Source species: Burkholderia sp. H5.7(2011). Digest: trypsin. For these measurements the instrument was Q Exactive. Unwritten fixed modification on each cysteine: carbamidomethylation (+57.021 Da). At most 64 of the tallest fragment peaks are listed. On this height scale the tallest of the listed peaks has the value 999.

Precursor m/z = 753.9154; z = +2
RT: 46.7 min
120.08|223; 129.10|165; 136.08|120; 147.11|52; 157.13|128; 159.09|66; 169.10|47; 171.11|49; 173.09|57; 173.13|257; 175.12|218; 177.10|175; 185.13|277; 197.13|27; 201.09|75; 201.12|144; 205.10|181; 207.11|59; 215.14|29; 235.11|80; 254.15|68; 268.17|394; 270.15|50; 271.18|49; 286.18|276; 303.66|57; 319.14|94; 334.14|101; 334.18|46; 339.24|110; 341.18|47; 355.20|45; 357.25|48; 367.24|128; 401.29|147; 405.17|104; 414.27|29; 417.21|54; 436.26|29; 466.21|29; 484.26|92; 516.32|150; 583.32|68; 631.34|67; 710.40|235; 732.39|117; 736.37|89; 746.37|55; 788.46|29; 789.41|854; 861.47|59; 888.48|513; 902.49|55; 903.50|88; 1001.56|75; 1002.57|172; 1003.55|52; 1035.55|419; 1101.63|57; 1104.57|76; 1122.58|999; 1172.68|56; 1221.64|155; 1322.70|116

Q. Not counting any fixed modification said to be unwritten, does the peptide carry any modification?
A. No, none.

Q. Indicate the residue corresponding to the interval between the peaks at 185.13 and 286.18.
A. They sit 101.05 apart, and that matches threonine (T) (residue mass 101.05).

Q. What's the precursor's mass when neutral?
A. Applying (m/z − 1.00728) × 2 yields 1505.816 Da.

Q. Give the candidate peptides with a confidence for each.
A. LATVSFVGTDDLLR
ID confidence: 0.99

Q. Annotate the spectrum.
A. 120.08 imm. F, 157.13 a2, 173.09 internal AT, 173.13 internal TV-CO, 175.12 y1, 185.13 b2, 201.12 internal TV, 207.11 internal SF-CO, 235.11 internal SF, 268.17 b3-H2O, 271.18 y2-NH3, 286.18 b3, 334.18 internal VSF, 367.24 b4-H2O, 401.29 y3, 516.32 y4, 631.34 y5, 732.39 y6, 789.41 y7, 888.48 y8, 1035.55 y9, 1104.57 y10-H2O, 1122.58 y10, 1221.64 y11, 1322.70 y12

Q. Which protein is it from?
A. Amino acid ABC transporter substrate-binding protein (WK53_20040, A0AAW3N6B0, Burkholderia ubonensis), residues 266 to 279.

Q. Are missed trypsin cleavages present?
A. There are none.